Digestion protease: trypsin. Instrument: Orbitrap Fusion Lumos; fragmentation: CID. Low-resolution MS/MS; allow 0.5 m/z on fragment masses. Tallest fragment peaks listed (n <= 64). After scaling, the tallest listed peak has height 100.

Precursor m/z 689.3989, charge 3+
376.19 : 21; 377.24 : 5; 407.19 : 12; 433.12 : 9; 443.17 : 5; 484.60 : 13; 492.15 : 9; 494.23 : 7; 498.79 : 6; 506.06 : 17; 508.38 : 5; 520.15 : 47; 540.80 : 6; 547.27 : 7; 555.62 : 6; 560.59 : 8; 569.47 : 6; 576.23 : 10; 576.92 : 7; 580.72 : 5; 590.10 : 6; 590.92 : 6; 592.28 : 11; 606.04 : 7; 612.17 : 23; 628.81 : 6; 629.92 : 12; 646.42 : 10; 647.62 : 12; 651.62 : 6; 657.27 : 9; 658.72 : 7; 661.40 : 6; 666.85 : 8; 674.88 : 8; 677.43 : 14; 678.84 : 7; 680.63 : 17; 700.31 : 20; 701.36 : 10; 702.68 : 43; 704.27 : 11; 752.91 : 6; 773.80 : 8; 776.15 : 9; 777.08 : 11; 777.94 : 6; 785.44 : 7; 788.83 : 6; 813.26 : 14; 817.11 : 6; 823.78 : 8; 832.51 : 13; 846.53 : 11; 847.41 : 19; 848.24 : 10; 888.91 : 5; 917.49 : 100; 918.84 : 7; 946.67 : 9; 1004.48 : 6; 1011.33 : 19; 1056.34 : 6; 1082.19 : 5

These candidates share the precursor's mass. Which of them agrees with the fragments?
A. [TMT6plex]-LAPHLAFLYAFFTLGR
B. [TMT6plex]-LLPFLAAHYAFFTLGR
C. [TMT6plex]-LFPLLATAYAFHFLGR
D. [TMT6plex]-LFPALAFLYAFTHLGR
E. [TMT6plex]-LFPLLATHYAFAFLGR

C fits best.

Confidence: 99%
Peak identities:
y4	492.15
y6	776.15
y7	847.41
y8^2+	506.06
y10^2+	592.28
y14^2+	788.83
b4	700.31
b5	813.26
b15^2+	946.67
y5-NH3	612.17
b8-H2O^2+ or y14-H2O^3+	520.15
b4 isotope	701.36
y7 isotope	848.24